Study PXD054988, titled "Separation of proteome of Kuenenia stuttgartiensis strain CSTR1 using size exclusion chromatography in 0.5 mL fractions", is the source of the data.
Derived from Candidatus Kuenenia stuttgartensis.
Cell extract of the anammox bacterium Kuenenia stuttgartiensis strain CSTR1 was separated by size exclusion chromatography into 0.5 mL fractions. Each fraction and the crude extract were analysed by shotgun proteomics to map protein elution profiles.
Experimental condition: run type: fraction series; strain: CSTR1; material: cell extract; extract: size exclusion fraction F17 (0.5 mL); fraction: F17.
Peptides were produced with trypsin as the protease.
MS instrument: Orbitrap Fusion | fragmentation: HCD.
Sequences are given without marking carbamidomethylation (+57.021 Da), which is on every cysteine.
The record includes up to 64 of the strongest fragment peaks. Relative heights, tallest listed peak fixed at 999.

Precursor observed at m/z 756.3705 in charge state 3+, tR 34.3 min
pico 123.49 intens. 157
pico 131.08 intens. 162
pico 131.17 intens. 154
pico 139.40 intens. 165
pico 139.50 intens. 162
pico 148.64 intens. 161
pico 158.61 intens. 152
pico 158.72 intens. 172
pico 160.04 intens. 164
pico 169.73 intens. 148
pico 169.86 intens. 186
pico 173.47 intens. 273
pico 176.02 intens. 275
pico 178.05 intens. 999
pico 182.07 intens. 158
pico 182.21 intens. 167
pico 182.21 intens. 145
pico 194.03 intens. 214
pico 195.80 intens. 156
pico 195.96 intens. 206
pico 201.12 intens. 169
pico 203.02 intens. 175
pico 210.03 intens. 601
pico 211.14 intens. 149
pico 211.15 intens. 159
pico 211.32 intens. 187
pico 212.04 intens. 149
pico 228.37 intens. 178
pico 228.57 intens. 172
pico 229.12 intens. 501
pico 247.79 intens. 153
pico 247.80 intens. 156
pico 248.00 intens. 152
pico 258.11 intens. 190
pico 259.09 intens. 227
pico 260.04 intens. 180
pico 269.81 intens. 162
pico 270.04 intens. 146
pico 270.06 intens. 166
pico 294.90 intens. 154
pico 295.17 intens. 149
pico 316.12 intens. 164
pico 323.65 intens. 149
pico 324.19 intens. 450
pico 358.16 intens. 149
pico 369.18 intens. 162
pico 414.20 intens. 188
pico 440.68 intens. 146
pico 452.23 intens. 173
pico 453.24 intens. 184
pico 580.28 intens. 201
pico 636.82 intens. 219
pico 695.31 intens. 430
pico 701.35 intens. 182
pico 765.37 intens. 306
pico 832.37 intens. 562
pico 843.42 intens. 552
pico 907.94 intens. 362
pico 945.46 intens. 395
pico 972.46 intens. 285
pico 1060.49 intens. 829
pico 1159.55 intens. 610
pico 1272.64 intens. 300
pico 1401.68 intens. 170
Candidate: [Gln->pyro-Glu]-QIVEEGVQELVDLHNEYNR
Confidence in the match: confident
Next best: none
Molecular formula: C98H151N27O35 | Explained intensity: 42% | Backbone bonds with an ion: 12 of 18 | From protein: Energy-dependent translational throttle protein EttA (oleB, Q1Q5R4) | Residues: 91-109 | Stretches of unproven order: Q1-V3, G6-V7, N15-E16, Y17-R19
Identified fragments: 316.12 [EEG internal], 324.19 [b3+], 358.16 [VEE internal], 414.20 [EGVQ internal], 452.23 [y3+], 453.24 [b4+], 580.28 [y9++], 636.82 [y10++], 695.31 [y5+], 701.35 [y11++], 765.37 [y12++], 832.37 [y6+], 843.42 [y14++], 907.94 [y15++], 945.46 [y7+], 972.46 [y16++], 1060.49 [y8+], 1159.55 [y9+], 1272.64 [y10+], 1401.68 [y11+]